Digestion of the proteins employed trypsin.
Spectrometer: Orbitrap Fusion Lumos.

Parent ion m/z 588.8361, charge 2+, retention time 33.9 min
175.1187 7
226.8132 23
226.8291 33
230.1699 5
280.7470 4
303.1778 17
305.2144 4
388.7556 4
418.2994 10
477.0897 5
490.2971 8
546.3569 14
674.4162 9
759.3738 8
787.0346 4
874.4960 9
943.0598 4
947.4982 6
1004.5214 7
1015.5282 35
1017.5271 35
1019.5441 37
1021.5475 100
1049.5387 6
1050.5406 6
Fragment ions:
175.1187	y(1) +R
303.1778	y(2) +Q
759.3738	y(6)
418.2994	b(1) +[+304.2071]-L
546.3569	b(2) +Q
674.4162	b(3) +Q
874.4960	b(5) +AE
305.2144	whole tag
Matches:
1. [+304.2071]-LQQAEQR	95%
Molecular formula: C43[13C]7H86N14[15N]2O16 | Calculated monoisotopic mass: 1175.6583 Da | Cleavages seen: 5 of 6 | Order not shown by the fragments: A4-E5